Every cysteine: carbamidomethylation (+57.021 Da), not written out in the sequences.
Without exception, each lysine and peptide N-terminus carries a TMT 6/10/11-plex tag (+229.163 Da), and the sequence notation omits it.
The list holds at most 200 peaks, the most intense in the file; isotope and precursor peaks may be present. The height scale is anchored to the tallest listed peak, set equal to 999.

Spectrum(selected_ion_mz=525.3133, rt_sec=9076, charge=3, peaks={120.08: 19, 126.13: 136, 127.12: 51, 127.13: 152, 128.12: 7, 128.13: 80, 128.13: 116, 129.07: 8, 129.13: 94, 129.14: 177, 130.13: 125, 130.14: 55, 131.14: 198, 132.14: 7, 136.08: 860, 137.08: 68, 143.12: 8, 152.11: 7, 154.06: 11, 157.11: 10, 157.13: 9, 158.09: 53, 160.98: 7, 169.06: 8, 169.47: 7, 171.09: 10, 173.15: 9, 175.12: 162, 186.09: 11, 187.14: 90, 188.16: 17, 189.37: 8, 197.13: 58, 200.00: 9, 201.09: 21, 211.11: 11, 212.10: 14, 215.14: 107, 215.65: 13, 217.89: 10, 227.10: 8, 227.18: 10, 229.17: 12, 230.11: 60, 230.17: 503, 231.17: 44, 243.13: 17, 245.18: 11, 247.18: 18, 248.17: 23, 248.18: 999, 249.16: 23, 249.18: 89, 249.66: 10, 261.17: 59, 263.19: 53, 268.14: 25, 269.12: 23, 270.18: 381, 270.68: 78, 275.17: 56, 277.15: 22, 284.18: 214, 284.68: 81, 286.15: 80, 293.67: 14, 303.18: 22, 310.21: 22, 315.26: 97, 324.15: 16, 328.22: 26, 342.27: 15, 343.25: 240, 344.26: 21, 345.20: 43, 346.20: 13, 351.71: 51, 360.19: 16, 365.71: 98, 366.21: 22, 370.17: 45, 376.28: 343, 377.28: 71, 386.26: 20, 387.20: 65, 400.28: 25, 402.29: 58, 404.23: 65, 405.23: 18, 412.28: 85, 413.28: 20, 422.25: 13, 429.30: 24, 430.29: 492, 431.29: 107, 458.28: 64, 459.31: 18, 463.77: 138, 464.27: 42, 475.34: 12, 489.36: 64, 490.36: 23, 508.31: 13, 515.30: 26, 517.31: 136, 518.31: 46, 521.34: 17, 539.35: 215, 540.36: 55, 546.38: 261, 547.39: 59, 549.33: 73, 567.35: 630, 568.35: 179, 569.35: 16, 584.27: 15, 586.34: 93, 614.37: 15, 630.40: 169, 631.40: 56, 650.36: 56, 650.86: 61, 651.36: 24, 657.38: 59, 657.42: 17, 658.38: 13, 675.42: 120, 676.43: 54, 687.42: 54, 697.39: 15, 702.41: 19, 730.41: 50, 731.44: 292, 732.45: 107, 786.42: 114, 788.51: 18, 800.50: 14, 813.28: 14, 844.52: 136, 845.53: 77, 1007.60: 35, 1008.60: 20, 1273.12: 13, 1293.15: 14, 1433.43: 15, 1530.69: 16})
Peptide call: LSHYLTLLTQR
Match confidence: 99%
Calculated mass: 1572.9191 Da
Mass error: -0.6 ppm
Backbone bonds with an ion: 10 of 10
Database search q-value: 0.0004
Source protein: Activating signal cointegrator 1 complex subunit 3 (ASCC3, Q8N3C0)
Location: 873-883
Neutral mass: 1572.918 Da
Order not fixed by the main ion series: none
Ions assigned:
  126.13 reporter ion
  127.12 reporter ion
  127.13 reporter ion
  128.12 reporter ion
  128.13 reporter ion
  128.13 reporter ion
  129.13 reporter ion
  129.14 reporter ion
  130.13 reporter ion
  130.14 reporter ion
  131.14 reporter ion
  132.14 reporter ion M+1
  136.08 imm. Y
  137.08 imm. Y M+1
  157.11 y1-H2O
  158.09 y1-NH3
  175.12 y1
  187.14 int(LT-CO)
  197.13 int(LT-H2O)
  212.10 int(TQ-H2O)
  215.14 int(LT)
  227.18 int(LL)
  230.11 int(TQ)
  230.17 intact tag
  231.17 intact tag M+1
  249.16 int(YL-CO)
  275.17 b3-H2O++
  277.15 int(YL)
  284.18 b3++
  284.68 b3++ M+1
  286.15 y2-NH3
  303.18 y2
  310.21 int(LTL-H2O)
  315.26 a1
  328.22 int(LTL)
  343.25 b1
  344.26 b1 M+1
  365.71 b4++
  366.21 b4++ M+1
  387.20 y3-NH3
  402.29 a2
  404.23 y3
  405.23 y3 M+1
  412.28 b2-H2O
  413.28 b2-H2O M+1
  422.25 b5++
  430.29 b2
  431.29 b2 M+1
  463.77 b6-H2O++
  464.27 b6-H2O++ M+1
  517.31 y4
  518.31 y4 M+1
  539.35 a3
  540.36 a3 M+1
  549.33 b3-H2O
  567.35 b3
  568.35 b3 M+1
  569.35 b3 M+2
  630.40 y5
  631.40 y5 M+1
  702.41 a4
  730.41 b4
  731.44 y6
  732.45 y6 M+1
  844.52 y7
  845.53 y7 M+1
  1007.60 y8
  1008.60 y8 M+1

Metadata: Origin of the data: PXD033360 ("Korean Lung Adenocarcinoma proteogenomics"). Organism: Homo sapiens. Sample conditions: material: lung tissue; clinical group: never-smoker lung adenocarcinoma without EGFR or ALK alteration; extract: tryptic peptides, high-pH reversed-phase fraction, global proteome; fraction: 6. The sample was digested using trypsin. These are HCD spectra acquired on Q Exactive.